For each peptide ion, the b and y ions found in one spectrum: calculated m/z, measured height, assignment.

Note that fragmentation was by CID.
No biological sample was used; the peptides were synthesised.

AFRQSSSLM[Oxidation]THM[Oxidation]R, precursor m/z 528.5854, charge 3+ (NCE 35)
175.119 17 = y1+
219.113 7 = b2+
230.110 10 = y3++
280.634 14 = y4++
322.154 62 = y2+
354.152 34 = y5++
375.214 14 = b3+
382.688 10 = b7++
410.694 28 = y6++
439.230 28 = b8++
454.210 21 = y7++
459.213 59 = y3+
497.726 41 = y8++
503.272 28 = b4+
541.242 7 = y9++
560.261 100 = y4+
563.271 10 = b10++
590.305 28 = b5+
605.271 10 = y10++
631.801 28 = b11++
677.337 31 = b6+
683.322 76 = y11++
705.319 31 = b12++
707.296 72 = y5+
756.856 10 = y12++
764.369 72 = b7+
820.380 7 = y6+
877.453 59 = b8+
1024.488 10 = b9+

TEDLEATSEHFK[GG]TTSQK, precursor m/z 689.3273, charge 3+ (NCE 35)
231.098 8 = b2+
275.171 2 = y2+
346.124 14 = b3+
362.203 4 = y3+
403.722 1 = y6++
459.209 8 = b4+
463.251 2 = y4+
477.256 4 = y7++
545.786 5 = y8++
557.238 3 = b10++
564.299 5 = y5+
588.251 10 = b5+
610.307 4 = y9++
630.773 4 = b11++
653.823 18 = y10++
659.288 8 = b6+
704.347 16 = y11++
739.865 63 = y12++
751.842 4 = b12++
760.336 4 = b7+
802.365 2 = b13++
804.387 40 = y13++
806.437 3 = y6+
847.368 2 = b8+
852.889 3 = b14++
860.929 37 = y14++
896.405 4 = b15++
918.442 100 = y15++
953.505 3 = y7+
960.435 7 = b16++
976.411 3 = b9+
982.963 3 = y16++
1113.469 1 = b10+

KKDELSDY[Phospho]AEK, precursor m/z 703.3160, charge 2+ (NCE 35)
257.197 9 = b2+
276.155 6 = y2+
347.193 5 = y3+
372.224 14 = b3+
501.267 14 = b4+
530.223 2 = b8++
565.742 6 = b9++
575.221 2 = y9++
590.222 93 = y4+
614.351 32 = b5+
630.263 34 = b10++
639.268 100 = y10++
792.281 49 = y6+
816.410 79 = b7+
905.365 32 = y7+
1034.408 26 = y8+
1059.439 8 = b8+
1130.477 16 = b9+
1149.435 63 = y9+
1259.519 50 = b10+
1277.530 20 = y10+

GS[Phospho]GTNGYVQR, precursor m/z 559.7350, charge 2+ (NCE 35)
175.119 30 = y1+
225.027 6 = b2+
282.049 1 = b3+
303.178 96 = y2+
368.690 6 = y6++
383.096 20 = b4+
402.246 100 = y3+
419.214 7 = y7++
447.725 29 = y8++
497.139 27 = b5+
531.224 12 = y9++
554.161 5 = b6+
565.309 22 = y4+
622.331 77 = y5+
717.224 14 = b7+
736.374 23 = y6+
816.292 16 = b8+
837.421 2 = y7+
894.443 6 = y8+
944.351 20 = b9+